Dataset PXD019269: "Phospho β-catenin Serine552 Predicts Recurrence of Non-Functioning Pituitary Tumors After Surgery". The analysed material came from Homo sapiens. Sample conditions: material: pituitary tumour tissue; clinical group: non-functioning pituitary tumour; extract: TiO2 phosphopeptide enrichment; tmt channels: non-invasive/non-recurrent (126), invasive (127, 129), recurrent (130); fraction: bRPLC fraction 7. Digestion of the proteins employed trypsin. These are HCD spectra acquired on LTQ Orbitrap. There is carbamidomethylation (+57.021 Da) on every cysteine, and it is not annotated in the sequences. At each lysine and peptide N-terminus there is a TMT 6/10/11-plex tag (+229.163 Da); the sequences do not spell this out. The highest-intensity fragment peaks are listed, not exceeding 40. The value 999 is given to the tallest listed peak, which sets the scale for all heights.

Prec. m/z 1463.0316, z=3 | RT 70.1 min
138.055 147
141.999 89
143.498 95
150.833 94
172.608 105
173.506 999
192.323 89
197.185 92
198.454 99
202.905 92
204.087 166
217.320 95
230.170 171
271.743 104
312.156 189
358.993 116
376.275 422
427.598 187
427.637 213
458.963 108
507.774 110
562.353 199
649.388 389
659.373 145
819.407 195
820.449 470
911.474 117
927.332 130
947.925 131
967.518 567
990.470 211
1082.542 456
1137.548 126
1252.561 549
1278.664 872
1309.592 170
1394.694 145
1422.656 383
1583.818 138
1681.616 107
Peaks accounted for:
mz,ion
376.275,y1
562.353,y2
649.388,y3
820.449,y5
967.518,y6
1082.542,y7
1278.664,y9
659.373,b4
819.407,b5
990.470,b7
1137.548,b8
1252.561,b9
1309.592,b10
1422.656,b11
312.156,DPV internal
230.170,intact tag
Proposed peptide: VCGLCGNFDGIQNNDLTSSNLQVEEDPVDFGNSWK, strong
Mods: only the fixed ones
Cleavages seen: 14 of 34
Protein match: von Willebrand factor (VWF, P04275)
Protein positions: 992-1026
Observed mass: 4386.073 Da